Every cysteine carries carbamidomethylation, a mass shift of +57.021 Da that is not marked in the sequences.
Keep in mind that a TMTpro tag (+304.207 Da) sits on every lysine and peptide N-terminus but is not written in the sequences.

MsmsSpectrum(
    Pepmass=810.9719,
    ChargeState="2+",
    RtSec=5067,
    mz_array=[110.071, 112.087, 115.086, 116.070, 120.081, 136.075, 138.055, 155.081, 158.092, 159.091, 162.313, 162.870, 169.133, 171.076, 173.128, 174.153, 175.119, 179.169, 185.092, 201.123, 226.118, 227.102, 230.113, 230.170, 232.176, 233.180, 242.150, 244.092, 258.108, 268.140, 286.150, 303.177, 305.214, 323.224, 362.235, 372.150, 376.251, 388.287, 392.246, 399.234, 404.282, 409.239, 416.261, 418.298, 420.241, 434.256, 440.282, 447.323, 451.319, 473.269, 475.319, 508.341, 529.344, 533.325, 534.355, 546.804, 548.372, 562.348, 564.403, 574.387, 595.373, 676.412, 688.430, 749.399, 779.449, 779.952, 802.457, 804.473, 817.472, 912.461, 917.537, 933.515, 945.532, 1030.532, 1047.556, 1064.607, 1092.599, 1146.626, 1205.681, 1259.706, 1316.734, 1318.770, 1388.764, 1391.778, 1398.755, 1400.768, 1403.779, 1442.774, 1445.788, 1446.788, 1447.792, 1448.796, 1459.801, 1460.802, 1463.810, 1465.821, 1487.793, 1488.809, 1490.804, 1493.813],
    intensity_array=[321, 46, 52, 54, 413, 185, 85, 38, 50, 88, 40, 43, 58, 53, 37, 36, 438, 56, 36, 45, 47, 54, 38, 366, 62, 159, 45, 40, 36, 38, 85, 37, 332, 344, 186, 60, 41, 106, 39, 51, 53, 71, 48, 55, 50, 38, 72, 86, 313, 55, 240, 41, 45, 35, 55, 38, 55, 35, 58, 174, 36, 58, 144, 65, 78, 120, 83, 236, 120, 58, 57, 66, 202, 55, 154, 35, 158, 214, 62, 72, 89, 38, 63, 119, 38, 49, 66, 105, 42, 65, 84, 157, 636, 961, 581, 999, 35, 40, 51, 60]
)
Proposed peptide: GIVNEQFLLQR (firm)
Formula: C67[13C]7H122N18[15N]2O20; Monoisotopic mass: 1619.9320 Da; Precursor error: -1.7 ppm; Share of listed intensity explained: 33%; Protein: Very long-chain specific acyl-CoA dehydrogenase, mitochondrial (ACADVL, P49748); Protein positions: 557-567; Measured neutral mass: 1619.929 Da; Order taken from the database: none
Labelled peaks: 112.087 -> Imm-R-NH3, 120.081 -> Imm-F, 158.092 -> y1-NH3, 175.119 -> y1, 286.150 -> y2-NH3, 303.177 -> y2, 305.214 -> whole tag, 362.235 -> b1, 372.150 -> NEQ internal, 399.234 -> y3-NH3, 416.261 -> y3, 447.323 -> a2, 475.319 -> b2, 529.344 -> y4, 574.387 -> b3, 676.412 -> y5, 688.430 -> b4, 802.457 -> precursor-NH3^2, 804.473 -> y6, 817.472 -> b5, 917.537 -> a6, 933.515 -> y7, 945.532 -> b6, 1030.532 -> y8-NH3, 1047.556 -> y8, 1064.607 -> a7, 1092.599 -> b7, 1146.626 -> y9, 1205.681 -> b8, 1259.706 -> y10, 1318.770 -> b9

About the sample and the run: The biological source of the sample is Homo sapiens. Proteolysis was carried out with trypsin. Instrument used: Orbitrap Exploris 480. Fragmentation used: HCD.